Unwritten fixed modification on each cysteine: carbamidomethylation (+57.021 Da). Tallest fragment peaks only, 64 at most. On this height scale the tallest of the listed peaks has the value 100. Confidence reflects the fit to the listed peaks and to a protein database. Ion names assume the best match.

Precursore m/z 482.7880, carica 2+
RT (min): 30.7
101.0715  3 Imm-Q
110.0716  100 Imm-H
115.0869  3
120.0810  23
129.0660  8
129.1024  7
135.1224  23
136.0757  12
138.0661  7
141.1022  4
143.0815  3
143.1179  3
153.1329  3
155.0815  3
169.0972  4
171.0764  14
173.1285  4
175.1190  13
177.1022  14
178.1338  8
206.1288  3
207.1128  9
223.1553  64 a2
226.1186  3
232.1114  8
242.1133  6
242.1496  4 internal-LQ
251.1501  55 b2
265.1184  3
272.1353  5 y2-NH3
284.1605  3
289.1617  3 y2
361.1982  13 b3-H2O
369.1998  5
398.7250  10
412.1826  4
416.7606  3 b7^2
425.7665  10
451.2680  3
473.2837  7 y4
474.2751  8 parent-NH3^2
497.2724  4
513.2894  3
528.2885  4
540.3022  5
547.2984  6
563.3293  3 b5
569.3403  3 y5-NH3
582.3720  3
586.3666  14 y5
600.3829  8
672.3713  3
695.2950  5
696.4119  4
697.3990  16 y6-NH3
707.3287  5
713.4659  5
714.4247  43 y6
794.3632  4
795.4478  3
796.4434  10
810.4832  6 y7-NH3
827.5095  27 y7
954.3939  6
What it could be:
1. HLQLAIRN (very strong)
Calculated monoisotopic mass: 963.5614 Da | Observed mass: 963.561 Da | Specificity: one end was not made by the enzyme | Stretches of unproven order: none

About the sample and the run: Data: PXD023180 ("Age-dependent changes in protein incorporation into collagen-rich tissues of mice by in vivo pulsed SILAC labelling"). The sample analysed here came from Mus musculus. Sample details: treatment: pulsed SILAC heavy lysine diet. The sample was digested using trypsin. Tandem mass spectra were obtained by HCD.